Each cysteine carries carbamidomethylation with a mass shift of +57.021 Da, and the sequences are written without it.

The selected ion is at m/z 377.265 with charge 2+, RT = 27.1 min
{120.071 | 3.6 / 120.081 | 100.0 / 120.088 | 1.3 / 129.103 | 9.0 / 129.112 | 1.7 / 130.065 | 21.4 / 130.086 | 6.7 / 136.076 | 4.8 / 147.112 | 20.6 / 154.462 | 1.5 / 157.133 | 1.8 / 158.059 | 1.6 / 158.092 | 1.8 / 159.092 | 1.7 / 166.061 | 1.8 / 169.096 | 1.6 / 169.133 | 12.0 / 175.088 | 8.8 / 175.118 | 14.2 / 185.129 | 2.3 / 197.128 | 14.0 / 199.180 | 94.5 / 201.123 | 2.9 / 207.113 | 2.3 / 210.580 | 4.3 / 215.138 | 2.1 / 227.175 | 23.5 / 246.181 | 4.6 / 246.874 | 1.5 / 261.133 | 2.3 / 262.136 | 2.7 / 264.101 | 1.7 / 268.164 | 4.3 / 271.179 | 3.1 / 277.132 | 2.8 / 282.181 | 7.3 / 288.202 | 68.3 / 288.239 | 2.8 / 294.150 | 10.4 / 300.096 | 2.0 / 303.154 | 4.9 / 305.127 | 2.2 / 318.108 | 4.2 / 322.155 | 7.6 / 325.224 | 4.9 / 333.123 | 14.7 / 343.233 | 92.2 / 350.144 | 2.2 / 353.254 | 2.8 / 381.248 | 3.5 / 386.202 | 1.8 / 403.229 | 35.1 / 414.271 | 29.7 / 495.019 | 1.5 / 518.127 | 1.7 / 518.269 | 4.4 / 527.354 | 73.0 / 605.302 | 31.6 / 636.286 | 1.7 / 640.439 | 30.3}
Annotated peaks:
y1+	147.112
y2+	246.181
y3+	343.233
y4+	414.271
y5+	527.354
y6+	640.439
b2+	227.175
y1-H2O+	129.103
y1-NH3+	130.086
y3-H2O+	325.224
a2+	199.180
LA-CO internal	157.133
AP internal	169.096
PV-CO internal	169.133
LA internal	185.129
PV internal	197.128
APV internal	268.164
LAP internal	282.181
LAPV internal	381.248
Assignment: LLLAPVK
Chance of being right: 99%
Modifications: none
Intensity explained: 53%
Cleavages seen: 6 of 6
Residues the ladder does not order: none

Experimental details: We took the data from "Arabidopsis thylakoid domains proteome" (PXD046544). This one is from Arabidopsis thaliana. Conditions of this sample: strain: Col-0; genotype: wild type; material: thylakoid stroma lamellae fraction. Protease used: trypsin. Fragmentation by HCD; spectra measured on Q Exactive.